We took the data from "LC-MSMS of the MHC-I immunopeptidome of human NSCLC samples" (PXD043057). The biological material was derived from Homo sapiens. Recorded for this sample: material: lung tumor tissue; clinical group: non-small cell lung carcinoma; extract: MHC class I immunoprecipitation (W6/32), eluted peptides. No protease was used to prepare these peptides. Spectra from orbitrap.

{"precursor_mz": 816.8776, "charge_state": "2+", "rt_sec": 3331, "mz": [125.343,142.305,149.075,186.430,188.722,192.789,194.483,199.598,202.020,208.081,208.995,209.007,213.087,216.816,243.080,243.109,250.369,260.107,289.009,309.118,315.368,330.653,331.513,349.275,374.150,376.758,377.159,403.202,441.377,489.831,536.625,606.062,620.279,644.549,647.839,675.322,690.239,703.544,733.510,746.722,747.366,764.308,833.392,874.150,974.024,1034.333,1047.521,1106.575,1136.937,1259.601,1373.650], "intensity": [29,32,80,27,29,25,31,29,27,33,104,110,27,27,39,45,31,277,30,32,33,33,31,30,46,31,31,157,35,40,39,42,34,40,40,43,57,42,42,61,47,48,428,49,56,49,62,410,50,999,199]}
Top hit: MQNPDTLSAMSNPRA [strong, 90%]
Mods: none | Molecular formula: C65H109N21O24S2 | Mass error: +0.7 ppm | Matched intensity: 53% | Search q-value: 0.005 | Precursor neutral mass: 1631.741 Da | Order not shown by the fragments: M1-Q2, P4-D5, T6-L7, S8-A9, M10-A15
Peak annotations: internal PD = 213.087; b2-NH3 = 243.080; internal QN = 243.109; b2 = 260.107; b3 = 374.150; internal LSAM = 403.202; y6 = 675.322; y8 = 833.392; y10 = 1047.521; y12 = 1259.601; y13 = 1373.650